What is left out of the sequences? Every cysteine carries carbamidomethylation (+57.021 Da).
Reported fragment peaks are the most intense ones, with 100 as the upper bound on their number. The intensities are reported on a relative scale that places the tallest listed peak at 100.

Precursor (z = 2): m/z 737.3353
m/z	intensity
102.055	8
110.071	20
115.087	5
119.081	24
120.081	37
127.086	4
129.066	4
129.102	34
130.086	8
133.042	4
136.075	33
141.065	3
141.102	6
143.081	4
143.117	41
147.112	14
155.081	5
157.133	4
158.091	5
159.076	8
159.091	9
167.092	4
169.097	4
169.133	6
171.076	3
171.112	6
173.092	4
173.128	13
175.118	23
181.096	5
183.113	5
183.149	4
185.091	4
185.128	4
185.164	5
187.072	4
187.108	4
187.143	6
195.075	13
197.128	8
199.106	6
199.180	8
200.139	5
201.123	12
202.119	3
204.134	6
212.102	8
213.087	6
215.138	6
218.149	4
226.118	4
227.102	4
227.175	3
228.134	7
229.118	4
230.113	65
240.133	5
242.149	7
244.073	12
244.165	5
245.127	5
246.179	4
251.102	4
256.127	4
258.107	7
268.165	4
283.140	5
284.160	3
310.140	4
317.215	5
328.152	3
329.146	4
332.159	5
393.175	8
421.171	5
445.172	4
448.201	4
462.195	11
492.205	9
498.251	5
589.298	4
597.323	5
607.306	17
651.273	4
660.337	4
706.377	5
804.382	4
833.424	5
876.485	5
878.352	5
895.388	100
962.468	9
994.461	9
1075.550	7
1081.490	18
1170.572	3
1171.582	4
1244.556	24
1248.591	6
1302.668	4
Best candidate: TQYSVPFVCGCR (0.99)
Molecular formula: C63H96N18O19S2
Calculated mass: 1472.6541 Da
Precursor error: +1.4 ppm
Explained intensity: 40%
Backbone bonds with an ion: 6 of 11
Order not shown by the fragments: T1-Q2, P6-F7, V8-C11
Annotation:
- 895.388: y(7)
- 230.113: b(2)
- 120.081: F immonium
- 136.075: Y immonium
- 1244.556: y(10)
- 175.118: y(1)
- 1081.490: y(9)
- 462.195: b(4)-H2O
- 994.461: y(8)
- 393.175: b(3)
- 212.102: b(2)-H2O
- 213.087: b(2)-NH3
- 878.352: y(7)-NH3
- 158.091: y(1)-NH3
- 133.042: C(cam) immonium
- 651.273: y(5)
- 448.201: y(7)++
- 284.160: int. SVP
- 202.119: a(2)

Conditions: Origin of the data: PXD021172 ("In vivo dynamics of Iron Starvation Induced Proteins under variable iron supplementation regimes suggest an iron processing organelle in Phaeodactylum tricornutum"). The sample is from Phaeodactylum tricornutum. Conditions of this sample: material: cells. Enzyme: trypsin. Recorded on Q Exactive Plus.